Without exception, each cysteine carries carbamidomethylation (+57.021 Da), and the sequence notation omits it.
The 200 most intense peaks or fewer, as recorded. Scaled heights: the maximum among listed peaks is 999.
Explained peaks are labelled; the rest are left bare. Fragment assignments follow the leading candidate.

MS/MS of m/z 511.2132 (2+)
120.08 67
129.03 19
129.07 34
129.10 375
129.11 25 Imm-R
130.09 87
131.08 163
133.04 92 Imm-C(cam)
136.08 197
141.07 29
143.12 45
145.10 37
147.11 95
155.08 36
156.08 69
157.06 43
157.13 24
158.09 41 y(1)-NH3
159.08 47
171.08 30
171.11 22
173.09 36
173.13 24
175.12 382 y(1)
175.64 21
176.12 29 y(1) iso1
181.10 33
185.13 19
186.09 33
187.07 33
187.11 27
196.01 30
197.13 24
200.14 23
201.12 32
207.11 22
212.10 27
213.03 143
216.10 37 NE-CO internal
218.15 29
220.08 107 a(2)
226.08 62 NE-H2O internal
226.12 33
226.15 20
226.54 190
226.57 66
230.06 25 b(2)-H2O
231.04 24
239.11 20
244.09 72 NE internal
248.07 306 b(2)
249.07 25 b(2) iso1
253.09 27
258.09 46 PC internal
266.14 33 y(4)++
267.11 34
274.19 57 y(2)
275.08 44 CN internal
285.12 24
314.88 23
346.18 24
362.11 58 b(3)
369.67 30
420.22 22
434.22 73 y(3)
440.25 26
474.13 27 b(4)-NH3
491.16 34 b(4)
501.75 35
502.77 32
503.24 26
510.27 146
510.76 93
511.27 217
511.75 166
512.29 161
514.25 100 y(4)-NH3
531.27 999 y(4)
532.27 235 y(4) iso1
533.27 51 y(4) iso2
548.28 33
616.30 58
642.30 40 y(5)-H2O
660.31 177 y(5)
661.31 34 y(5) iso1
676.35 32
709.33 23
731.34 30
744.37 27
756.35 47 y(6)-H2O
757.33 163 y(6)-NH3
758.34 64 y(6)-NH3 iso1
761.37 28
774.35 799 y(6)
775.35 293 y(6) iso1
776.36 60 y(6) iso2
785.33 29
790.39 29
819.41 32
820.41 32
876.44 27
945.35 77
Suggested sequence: SCNEPCVR, 99%
Elemental formula: C38H64N14O15S2
Precursor error: +0.1 ppm
Bond coverage: 6 of 7
Residues whose order the peaks leave open: S1-C2

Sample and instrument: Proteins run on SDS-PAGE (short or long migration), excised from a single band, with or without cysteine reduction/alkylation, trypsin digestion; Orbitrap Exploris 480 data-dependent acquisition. Digested with trypsin. Which instrument? Orbitrap Exploris 480.